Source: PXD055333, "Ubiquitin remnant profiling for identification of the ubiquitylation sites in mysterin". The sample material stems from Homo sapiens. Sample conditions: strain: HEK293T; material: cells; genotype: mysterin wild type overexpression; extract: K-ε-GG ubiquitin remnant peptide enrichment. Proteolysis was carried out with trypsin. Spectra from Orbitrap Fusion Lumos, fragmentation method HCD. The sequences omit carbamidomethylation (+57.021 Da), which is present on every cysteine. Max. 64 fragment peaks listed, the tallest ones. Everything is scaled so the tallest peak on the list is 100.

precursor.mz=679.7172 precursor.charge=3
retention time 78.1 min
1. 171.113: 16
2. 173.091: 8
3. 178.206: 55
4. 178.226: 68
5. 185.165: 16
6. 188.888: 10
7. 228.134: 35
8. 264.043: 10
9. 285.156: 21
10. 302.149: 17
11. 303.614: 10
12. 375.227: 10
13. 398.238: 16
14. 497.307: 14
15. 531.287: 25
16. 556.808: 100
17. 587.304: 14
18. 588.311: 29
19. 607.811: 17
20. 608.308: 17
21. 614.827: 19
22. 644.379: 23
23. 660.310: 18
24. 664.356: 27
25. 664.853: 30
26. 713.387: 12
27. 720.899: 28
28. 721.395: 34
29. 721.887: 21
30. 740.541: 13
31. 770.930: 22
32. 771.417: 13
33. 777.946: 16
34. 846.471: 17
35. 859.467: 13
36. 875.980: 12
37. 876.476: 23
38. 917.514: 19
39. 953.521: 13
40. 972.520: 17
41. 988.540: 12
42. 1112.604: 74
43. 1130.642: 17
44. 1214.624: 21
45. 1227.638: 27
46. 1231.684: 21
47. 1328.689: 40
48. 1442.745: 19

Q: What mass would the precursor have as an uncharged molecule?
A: Subtract 1.00728 from the m/z and multiply the result by 3: 2036.130 Da.

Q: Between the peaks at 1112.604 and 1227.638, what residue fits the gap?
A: The interval measures 115.034 and matches aspartate (D), residue mass 115.027.

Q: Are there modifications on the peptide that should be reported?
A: Yes, this peptide carries a diglycine remnant of ubiquitin on K12.

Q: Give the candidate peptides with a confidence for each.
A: LGVQVVITDPEK[+114.0429]LDQIR
Confidence: 99%

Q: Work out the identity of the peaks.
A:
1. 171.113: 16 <b2>
2. 173.091: 8 <unknown>
3. 178.206: 55 <unknown>
4. 178.226: 68 <unknown>
5. 185.165: 16 <unknown>
6. 188.888: 10 <unknown>
7. 228.134: 35 <unknown>
8. 264.043: 10 <unknown>
9. 285.156: 21 <internal-GVQ>
10. 302.149: 17 <unknown>
11. 303.614: 10 <unknown>
12. 375.227: 10 <unknown>
13. 398.238: 16 <b4>
14. 497.307: 14 <b5>
15. 531.287: 25 <y4>
16. 556.808: 100 <y8++>
17. 587.304: 14 <unknown>
18. 588.311: 29 <unknown>
19. 607.811: 17 <unknown>
20. 608.308: 17 <unknown>
21. 614.827: 19 <unknown>
22. 644.379: 23 <y5>
23. 660.310: 18 <unknown>
24. 664.356: 27 <unknown>
25. 664.853: 30 <y10++>
26. 713.387: 12 <unknown>
27. 720.899: 28 <unknown>
28. 721.395: 34 <y11++>
29. 721.887: 21 <unknown>
30. 740.541: 13 <unknown>
31. 770.930: 22 <y12++>
32. 771.417: 13 <unknown>
33. 777.946: 16 <unknown>
34. 846.471: 17 <unknown>
35. 859.467: 13 <unknown>
36. 875.980: 12 <y14-NH3++>
37. 876.476: 23 <y14-NH3++ M+1>
38. 917.514: 19 <unknown>
39. 953.521: 13 <y16-H2O++>
40. 972.520: 17 <unknown>
41. 988.540: 12 <unknown>
42. 1112.604: 74 <y8>
43. 1130.642: 17 <unknown>
44. 1214.624: 21 <unknown>
45. 1227.638: 27 <y9>
46. 1231.684: 21 <unknown>
47. 1328.689: 40 <y10>
48. 1442.745: 19 <unknown>

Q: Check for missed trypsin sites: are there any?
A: There are none.